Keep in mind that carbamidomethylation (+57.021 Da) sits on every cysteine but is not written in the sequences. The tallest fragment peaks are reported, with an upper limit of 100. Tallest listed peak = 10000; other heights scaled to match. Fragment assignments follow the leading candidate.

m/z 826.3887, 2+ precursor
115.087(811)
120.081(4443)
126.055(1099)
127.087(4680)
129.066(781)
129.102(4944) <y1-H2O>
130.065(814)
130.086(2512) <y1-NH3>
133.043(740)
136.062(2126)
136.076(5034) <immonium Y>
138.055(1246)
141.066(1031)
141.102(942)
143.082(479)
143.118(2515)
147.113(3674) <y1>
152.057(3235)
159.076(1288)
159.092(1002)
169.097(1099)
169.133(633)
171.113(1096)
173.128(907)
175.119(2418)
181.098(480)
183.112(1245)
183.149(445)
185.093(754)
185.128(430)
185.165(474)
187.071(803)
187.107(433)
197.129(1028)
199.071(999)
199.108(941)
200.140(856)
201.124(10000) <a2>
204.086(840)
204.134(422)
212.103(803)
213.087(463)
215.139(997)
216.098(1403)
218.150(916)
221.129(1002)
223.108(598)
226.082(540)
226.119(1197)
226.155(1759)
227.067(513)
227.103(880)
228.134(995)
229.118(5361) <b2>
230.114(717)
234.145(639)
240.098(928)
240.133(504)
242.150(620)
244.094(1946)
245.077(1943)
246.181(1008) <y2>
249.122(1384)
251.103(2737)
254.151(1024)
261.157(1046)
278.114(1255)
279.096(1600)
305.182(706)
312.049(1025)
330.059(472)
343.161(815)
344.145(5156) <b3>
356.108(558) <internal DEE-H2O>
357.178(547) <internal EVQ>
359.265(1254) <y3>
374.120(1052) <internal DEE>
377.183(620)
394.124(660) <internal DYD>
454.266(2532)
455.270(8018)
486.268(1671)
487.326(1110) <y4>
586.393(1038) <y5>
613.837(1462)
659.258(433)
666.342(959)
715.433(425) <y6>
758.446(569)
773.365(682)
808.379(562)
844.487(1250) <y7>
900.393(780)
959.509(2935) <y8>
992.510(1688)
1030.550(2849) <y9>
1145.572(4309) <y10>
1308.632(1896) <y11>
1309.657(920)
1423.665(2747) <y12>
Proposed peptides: {"VEDYDADEEVQLVK": "99%"}
Monoisotopic mass: 1650.7625 Da | Share of listed intensity explained: 39% | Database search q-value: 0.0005 | Source protein: Basal cell adhesion molecule (Bcam, Q9R069) | Location: 332-345 | Neutral mass: 1650.763 Da

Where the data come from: Source species: Mus musculus. Sample conditions: strain: NOD; material: pancreatic islets. enzyme=trypsin. MS used: timsTOF. These are deconvoluted peaks, so an ion of higher charge, the precursor included, can appear at its 1+ m/z.